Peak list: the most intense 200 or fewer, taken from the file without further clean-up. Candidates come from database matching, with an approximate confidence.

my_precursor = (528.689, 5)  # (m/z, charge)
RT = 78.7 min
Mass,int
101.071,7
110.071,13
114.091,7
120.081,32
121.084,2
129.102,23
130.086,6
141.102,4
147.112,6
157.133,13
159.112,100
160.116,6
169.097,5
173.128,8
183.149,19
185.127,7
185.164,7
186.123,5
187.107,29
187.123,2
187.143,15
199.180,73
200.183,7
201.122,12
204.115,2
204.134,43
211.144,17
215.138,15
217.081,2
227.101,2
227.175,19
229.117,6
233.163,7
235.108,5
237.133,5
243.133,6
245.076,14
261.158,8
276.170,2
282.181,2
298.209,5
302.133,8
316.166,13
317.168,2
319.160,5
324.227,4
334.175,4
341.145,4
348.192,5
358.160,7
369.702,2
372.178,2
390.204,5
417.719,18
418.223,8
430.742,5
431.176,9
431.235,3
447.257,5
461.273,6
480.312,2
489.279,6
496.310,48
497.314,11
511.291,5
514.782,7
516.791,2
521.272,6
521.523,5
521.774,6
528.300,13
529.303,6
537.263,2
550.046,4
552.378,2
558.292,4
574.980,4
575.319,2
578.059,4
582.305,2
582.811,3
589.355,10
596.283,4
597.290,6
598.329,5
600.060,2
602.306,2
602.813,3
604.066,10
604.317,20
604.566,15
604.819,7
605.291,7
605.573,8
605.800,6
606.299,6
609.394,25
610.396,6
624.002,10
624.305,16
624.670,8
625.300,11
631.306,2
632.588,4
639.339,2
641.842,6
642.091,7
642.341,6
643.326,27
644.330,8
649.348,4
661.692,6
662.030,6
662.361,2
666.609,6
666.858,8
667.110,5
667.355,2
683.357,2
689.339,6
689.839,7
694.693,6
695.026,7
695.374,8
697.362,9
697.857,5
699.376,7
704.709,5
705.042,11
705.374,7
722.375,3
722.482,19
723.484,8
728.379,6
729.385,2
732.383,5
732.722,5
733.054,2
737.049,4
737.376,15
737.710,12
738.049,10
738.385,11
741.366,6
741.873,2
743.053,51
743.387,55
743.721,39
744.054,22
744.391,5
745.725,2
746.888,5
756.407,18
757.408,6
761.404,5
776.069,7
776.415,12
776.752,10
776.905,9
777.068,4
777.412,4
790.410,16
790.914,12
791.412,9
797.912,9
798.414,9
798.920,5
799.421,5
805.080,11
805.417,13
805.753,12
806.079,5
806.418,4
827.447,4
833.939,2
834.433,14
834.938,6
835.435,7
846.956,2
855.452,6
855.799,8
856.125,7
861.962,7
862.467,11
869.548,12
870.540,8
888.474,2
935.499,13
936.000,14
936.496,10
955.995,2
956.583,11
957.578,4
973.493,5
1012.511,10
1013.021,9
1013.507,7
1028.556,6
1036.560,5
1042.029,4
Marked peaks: Imm-H (110.071); Imm-F (120.081); Imm-F M+1 (121.084); y1-H2O (129.102); y1-NH3 (130.086); y1 (147.112); y2-H2O (186.123); y2-NH3 (187.107); a2 (199.180); a2 M+1 (200.183); y2 (204.134); b2 (227.175); y3-NH3 (302.133); y3 (319.160); internal LSF (348.192); internal DEI (358.160); internal EIF (390.204); y8 2+ (417.719); y8 2+ M+1 (418.223); internal SVDE (431.176); b9-NH3 2+ (514.782); y10 2+ (521.774); y5 (537.263); y16 3+ (574.980); y16 3+ M+1 (575.319); y17 3+ (624.002); y6 (624.305); internal PLSFAD (631.306); b6-H2O (639.339); y18 3+ (661.692); y18 3+ M+1 (662.030); y18 3+ M+2 (662.361); y19 3+ (704.709); y19 3+ M+1 (705.042); y19 3+ M+2 (705.374); y7 (737.376); y7 M+1 (738.385); y14 2+ (741.366); y14 2+ M+1 (741.873); y20 3+ (743.053); y20 3+ M+1 (743.387); y20 3+ M+2 (743.721); y20 3+ M+3 (744.054); y21 3+ (776.069); y15 2+ (797.912); y15 2+ M+1 (798.414); y15 2+ M+2 (798.920); y15 2+ M+3 (799.421); y22 3+ (805.080); y22 3+ M+1 (805.417); y22 3+ M+2 (805.753); y8 (834.433); y8 M+1 (835.435); y16 2+ (861.962); y16 2+ M+1 (862.467); y17 2+ (935.499); y17 2+ M+1 (936.000); y17 2+ M+2 (936.496); b9-NH3 (1028.556)
Top hit: IISVDEIFKIERPGAHPLSFADGK
Assignment confidence: near certain
Elemental formula: C121H191N31O35
Bond coverage: 17 of 23
Protein match: E3 ubiquitin-protein ligase UHRF2 (UHRF2, Q96PU4)
Species: Homo sapiens
Measured neutral mass: 2638.409 Da

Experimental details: Sample species: Homo sapiens. Recorded for this sample: extract: whole proteome; method: triplex SILAC (light/medium/heavy), basic reversed-phase fractionation, Q Exactive; silac mix: light lenalidomide 1 uM, medium lenalidomide 10 uM, heavy DMSO; fraction: 07. Protein cleavage by trypsin. Peptides were fragmented with HCD.